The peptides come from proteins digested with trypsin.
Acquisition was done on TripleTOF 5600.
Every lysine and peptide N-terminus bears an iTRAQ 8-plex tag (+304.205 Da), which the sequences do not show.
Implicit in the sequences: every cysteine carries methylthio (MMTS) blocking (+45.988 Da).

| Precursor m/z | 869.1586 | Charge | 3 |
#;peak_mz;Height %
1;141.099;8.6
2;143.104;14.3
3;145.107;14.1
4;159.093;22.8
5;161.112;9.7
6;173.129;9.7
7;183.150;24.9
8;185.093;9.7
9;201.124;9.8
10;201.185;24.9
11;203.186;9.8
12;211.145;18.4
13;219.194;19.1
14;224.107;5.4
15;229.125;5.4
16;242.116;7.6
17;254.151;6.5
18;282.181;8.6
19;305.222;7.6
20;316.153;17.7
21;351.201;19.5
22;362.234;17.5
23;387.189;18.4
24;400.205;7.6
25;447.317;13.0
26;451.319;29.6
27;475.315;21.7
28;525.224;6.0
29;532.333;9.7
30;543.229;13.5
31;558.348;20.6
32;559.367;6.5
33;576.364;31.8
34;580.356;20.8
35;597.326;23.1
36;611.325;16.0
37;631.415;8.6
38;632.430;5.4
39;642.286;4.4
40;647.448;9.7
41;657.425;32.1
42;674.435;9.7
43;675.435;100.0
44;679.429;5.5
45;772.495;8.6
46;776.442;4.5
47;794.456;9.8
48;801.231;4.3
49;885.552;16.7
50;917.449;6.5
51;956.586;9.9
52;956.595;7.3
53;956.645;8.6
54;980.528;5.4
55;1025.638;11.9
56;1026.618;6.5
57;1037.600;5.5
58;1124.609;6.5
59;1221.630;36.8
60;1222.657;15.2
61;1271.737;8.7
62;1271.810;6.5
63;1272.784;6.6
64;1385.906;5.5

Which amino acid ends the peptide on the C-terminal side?
That is lysine (K).

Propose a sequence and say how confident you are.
{"GLTVPIASIDIPSGWDVEK": "confident"}

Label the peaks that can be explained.
159.093 = imm(W), 173.129 = int TV-CO, 183.150 = int PI-CO, 185.093 = int PS, 201.124 = int TV, 211.145 = int PI, 242.116 = int PSG, 282.181 = int PIA, 316.153 = int SID, 362.234 = b1, 387.189 = int ASID, 447.317 = a2, 451.319 = y1, 475.315 = b2, 558.348 = b3-H2O, 576.364 = b3, 580.356 = y2, 597.326 = int PIASID, 611.325 = y8 2+, 642.286 = int PSGWDV, 657.425 = b4-H2O, 675.435 = b4, 679.429 = y3, 772.495 = b5, 776.442 = y4-H2O, 794.456 = y4, 956.595 = b7, 980.528 = y5, 1025.638 = b8-H2O, 1124.609 = y7, 1221.630 = y8, 1271.737 = b10